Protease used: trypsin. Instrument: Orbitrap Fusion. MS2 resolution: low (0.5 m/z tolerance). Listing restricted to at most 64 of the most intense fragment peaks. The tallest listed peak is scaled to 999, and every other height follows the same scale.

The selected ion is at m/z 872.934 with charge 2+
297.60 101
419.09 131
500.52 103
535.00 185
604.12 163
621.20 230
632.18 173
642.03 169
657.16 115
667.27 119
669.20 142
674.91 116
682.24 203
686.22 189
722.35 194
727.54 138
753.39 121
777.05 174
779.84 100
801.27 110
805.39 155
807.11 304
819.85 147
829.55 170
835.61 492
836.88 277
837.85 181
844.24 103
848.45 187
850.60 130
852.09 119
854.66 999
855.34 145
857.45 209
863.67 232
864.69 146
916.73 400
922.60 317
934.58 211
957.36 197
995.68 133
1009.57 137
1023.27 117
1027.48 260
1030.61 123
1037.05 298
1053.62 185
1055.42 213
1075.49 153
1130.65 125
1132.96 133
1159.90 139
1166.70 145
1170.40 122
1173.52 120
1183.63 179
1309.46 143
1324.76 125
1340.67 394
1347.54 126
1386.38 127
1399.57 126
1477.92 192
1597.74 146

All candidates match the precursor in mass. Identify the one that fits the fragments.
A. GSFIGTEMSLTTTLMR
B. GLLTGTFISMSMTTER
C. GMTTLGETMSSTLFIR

Choose A, GSFIGTEMSLTTTLMR. Matched fragment ions of the b and y series: 12 for A, 4 for B and 5 for C.

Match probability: 99%
Peaks accounted for: 419.09 -> y3, 621.20 -> y5, 722.35 -> y6, 835.61 -> y7, 922.60 -> y8, 1053.62 -> y9, 1340.67 -> y12, 727.54 -> y13++, 801.27 -> y14++, 805.39 -> b8-H2O